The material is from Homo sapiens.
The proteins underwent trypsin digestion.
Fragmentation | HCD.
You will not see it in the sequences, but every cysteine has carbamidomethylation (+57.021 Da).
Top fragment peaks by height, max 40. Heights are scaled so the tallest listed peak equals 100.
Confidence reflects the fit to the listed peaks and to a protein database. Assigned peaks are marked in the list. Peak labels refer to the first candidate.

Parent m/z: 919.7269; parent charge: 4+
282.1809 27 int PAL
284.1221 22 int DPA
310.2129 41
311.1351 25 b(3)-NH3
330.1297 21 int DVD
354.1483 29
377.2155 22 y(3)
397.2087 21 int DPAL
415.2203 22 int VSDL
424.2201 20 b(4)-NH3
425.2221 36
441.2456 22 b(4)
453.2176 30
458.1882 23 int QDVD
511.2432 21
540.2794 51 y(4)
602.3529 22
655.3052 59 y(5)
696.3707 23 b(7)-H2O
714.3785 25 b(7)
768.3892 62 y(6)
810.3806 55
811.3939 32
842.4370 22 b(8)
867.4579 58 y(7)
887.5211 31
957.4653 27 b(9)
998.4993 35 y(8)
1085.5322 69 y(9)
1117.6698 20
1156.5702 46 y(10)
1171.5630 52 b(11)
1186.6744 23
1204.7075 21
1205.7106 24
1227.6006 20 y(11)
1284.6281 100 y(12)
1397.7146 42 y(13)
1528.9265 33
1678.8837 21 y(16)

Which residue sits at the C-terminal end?
Residue: arginine (R).

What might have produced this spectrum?
#1 QQALSSVQDVDVVVSDLVDPALLGAASMVLDYTTR 99%

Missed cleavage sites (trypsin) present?
Missed sites: 0.

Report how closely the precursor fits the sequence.
Error +2.0 ppm vs. calculated m/z 919.7251.